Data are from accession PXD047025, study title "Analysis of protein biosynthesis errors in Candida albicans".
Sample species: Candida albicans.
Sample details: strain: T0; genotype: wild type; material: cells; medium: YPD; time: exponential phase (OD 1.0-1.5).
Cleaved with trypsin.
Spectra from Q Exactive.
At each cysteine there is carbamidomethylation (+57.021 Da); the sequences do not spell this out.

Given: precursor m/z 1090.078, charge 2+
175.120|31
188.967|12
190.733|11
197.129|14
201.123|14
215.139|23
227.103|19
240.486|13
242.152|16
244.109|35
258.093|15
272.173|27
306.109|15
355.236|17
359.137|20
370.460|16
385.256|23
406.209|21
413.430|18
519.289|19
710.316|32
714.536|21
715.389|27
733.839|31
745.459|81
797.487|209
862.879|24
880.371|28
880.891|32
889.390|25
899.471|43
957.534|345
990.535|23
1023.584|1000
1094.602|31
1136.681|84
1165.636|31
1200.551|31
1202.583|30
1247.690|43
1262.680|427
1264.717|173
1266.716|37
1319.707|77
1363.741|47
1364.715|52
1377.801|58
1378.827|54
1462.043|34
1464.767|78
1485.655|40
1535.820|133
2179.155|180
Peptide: GWVTSLATTPAHPDLLLSGSR, probability 0.99
Explained intensity: 39% | Bonds covered: 12 of 20 | Source protein: Small ribosomal subunit protein RACK1 (ASC1, P83774) | Termini: one end was not made by the enzyme
Explained peaks:
| m/z | ion |
|---|---|
| 175.120 | y1 |
| 244.109 | b2 |
| 406.209 | y4 |
| 519.289 | y5 |
| 715.389 | b7 |
| 745.459 | y7 |
| 899.471 | b9-18 |
| 957.534 | y9 |
| 1094.602 | y10 |
| 1165.636 | y11 |
| 1262.680 | y12 |
| 1363.741 | y13 |
| 1464.767 | y14 |
| 1535.820 | y15 |
| 2179.155 | p |